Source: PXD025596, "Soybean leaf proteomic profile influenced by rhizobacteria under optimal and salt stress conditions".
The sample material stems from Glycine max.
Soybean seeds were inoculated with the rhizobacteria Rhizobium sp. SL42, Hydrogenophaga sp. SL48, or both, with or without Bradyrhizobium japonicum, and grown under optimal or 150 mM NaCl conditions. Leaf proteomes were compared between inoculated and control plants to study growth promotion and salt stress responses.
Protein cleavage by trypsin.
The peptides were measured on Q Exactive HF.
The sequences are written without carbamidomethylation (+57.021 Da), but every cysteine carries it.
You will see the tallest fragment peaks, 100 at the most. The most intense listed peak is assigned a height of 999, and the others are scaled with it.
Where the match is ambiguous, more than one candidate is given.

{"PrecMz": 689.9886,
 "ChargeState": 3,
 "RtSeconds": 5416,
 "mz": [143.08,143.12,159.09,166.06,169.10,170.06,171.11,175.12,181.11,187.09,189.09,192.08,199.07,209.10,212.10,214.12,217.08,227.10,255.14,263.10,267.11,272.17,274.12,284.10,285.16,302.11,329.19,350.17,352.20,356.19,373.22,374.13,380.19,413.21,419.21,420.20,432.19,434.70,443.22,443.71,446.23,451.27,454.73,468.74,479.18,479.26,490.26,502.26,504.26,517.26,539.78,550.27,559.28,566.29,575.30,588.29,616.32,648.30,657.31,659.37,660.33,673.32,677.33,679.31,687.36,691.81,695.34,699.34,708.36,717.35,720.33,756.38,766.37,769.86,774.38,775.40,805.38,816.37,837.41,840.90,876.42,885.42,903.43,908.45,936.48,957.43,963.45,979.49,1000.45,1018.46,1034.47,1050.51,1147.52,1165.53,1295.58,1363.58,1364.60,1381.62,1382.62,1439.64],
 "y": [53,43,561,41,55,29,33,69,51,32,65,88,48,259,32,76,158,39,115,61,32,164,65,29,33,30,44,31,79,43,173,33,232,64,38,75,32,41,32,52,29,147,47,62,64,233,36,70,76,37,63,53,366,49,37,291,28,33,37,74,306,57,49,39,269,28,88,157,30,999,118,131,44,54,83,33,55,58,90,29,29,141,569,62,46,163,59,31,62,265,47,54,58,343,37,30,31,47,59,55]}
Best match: AHPGGPAVSEFDWGTGETPR
Match confidence: high, 99%
Elemental formula: C91H130N26O30
Calculated monoisotopic mass: 2066.9446 Da
Share of listed intensity explained: 71%
Bond coverage: 15 of 19
Measured neutral mass: 2066.944 Da
Peak labels: 143.12 (internal AV-CO); 159.09 (immonium W); 169.10 (internal PA); 171.11 (internal AV); 175.12 (y1); 181.11 (a2); 189.09 (internal SE-CO); 199.07 (internal SE-H2O); 209.10 (b2); 212.10 (internal PGG); 217.08 (internal SE); 255.14 (y2-NH3); 263.10 (internal FD); 272.17 (y2); 274.12 (internal DW-CO); 302.11 (internal DW); 350.17 (y7-H2O 2+); 356.19 (y3-NH3); 373.22 (y3); 380.19 (internal PGGPA); 420.20 (b5); 443.22 (b10-H2O 2+); 443.71 (y8-NH3 2+); 479.18 (internal SEFD); 479.26 (internal PGGPAV); 502.26 (y4); 559.28 (y5); 588.29 (b7); 659.37 (a8); 660.33 (y6); 687.36 (b8); 699.34 (y7-H2O); 717.35 (y7); 756.38 (b9-H2O); 774.38 (b9); 816.37 (y15-NH3 2+); 885.42 (b10-H2O); 903.43 (b10); 1000.45 (y9-H2O); 1018.46 (y9); 1050.51 (b11); 1147.52 (b12-H2O); 1165.53 (b12); 1363.58 (y12-H2O)
Looks chimeric with: HKIEEEVAAAAAVGSGGFAFHEHHEK/4 at m/z 690.34, with 413.21 (y3); 550.27 (y4); 679.31 (y5); 766.37 (b6); 936.48 (b8); 963.45 (y7); 1295.58 (y11); 1382.62 (y12); 1439.64 (y13)